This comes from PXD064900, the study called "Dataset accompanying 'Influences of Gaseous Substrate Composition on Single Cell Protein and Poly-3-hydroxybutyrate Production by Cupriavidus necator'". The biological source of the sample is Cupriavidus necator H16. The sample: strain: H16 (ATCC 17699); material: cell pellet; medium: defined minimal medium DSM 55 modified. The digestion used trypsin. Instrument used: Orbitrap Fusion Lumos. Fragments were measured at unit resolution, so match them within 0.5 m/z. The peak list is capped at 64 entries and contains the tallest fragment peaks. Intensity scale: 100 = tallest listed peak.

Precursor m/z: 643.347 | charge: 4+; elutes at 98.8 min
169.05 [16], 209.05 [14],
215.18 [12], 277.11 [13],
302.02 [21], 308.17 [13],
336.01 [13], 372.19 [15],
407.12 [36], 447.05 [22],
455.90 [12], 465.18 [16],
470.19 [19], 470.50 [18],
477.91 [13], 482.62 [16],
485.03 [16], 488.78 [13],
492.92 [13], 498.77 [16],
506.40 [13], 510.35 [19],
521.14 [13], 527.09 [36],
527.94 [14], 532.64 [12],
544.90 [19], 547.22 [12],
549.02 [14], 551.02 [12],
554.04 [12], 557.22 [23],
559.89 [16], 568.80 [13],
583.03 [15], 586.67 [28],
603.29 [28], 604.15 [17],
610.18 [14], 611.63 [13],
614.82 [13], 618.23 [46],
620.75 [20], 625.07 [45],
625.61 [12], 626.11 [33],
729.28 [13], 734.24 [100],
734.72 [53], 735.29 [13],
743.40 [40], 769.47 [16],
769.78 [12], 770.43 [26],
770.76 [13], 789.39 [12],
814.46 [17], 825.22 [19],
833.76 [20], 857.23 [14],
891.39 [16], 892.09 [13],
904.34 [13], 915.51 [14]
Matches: {"AHVVPVGEDQAPLIEQTNEIVRR": "highly likely, 90%"}
Mods: none
Molecular formula: C111H184N34O36
Theoretical neutral mass: 2569.3612 Da
Intensity explained: 18%
Backbone bonds with an ion: 7 of 22
Species: Cupriavidus necator
Identified fragments: 209.05 (b2) | 308.17 (b3) | 407.12 (b4) | 603.29 (b6) | 734.24 (y12 2+) | 789.39 (b8) | 891.39 (y15 2+) | 904.34 (b9)